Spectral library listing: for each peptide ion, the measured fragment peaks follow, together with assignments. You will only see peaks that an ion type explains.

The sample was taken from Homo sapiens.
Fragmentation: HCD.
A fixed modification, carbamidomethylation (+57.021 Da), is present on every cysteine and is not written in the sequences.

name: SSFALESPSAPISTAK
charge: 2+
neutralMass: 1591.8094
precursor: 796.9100
mz: [120.081,129.103,157.134,185.129,207.113,219.114,235.109,243.135,288.133,304.131,306.145,319.199,322.141,375.167,393.179,406.232,461.244,488.254,506.262,616.368,687.407,774.436,853.477,871.491,940.515,958.523,1069.564,1087.564,1200.654]
y: [0.63,0.09,0.08,0.10,0.05,0.15,0.04,0.09,0.13,0.58,0.13,0.07,0.34,0.18,0.30,0.21,0.08,0.07,0.09,0.57,0.11,0.12,0.07,1.00,0.08,0.73,0.16,0.35,0.15]
ann: ["imm(F)","y1-H2O","int. AL-CO","int. AL","int. SF-CO","int. FA","int. SF","int. LE","int. SFA-H2O","b3-H2O","int. SFA","y3","b3","b4-H2O","b4","y4","int. FALE","b5-H2O","b5","y6","y7","y8","y9-H2O","y9","y10-H2O","y10","y11-H2O","y11","y12"]
Probability: 99%